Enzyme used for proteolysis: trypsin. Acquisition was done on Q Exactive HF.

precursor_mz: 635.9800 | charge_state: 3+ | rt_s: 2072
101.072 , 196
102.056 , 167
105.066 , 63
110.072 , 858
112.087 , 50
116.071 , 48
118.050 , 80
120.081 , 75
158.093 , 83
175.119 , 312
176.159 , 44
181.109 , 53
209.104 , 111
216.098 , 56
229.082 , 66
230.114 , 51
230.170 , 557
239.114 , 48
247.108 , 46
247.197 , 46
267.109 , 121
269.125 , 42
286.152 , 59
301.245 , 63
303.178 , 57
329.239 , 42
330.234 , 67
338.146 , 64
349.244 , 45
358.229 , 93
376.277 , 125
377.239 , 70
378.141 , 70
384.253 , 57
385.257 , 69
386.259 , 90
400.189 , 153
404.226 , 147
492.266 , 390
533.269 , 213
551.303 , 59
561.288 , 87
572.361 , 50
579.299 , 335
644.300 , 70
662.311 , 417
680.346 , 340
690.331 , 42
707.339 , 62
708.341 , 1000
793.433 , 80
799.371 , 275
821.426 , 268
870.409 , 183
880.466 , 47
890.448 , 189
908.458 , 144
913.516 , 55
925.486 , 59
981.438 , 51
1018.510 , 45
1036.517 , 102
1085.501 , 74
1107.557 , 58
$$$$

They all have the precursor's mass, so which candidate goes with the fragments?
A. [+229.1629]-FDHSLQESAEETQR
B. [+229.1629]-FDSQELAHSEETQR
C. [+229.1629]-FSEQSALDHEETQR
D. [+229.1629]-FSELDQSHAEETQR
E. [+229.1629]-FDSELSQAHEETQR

Answer: E

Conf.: very high
Peak labels:
ion	m/z
immonium Q	101.072
immonium E	102.056
immonium H	110.072
immonium R-NH3	112.087
immonium F	120.081
y1-NH3	158.093
y1	175.119
internal AH-CO	181.109
internal AH	209.104
internal SQ	216.098
internal TQ	230.114
intact tag	230.170
internal HE-CO	239.114
internal HE	267.109
y2-NH3	286.152
y2	303.178
internal AHE	338.146
a1	349.244
b1	377.239
y6 2+	400.189
y3	404.226
b2	492.266
y4	533.269
a3	551.303
b3-H2O	561.288
b3	579.299
y5-H2O	644.300
y5	662.311
a4	680.346
b4-H2O	690.331
b4	708.341
a5	793.433
y6	799.371
b5	821.426
y7	870.409
a6	880.466
b6-H2O	890.448
b6	908.458
y8-NH3	981.438
b7-H2O	1018.510
b7	1036.517
y9	1085.501
b8	1107.557